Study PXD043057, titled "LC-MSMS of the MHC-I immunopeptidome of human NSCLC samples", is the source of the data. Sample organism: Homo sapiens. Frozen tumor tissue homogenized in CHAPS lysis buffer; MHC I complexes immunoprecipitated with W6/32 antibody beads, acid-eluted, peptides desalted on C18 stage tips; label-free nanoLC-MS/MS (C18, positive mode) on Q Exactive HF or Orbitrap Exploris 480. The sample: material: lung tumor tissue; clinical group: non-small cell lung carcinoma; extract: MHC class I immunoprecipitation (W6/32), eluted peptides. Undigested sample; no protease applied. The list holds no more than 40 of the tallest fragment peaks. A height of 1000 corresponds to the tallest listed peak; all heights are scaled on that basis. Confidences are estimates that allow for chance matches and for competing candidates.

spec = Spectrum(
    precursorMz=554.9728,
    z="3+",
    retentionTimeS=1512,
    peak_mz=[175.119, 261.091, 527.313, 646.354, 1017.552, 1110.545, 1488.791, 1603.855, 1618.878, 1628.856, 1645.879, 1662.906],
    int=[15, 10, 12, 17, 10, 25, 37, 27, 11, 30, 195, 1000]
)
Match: RRVFTNSRERWR
Confidence: weak, 60%
Close rivals: none found
What each peak is:
- 175.119: y1+
- 646.354: y4+
- 1017.552: b8+
- 1488.791: b11+
- 1662.906: prec+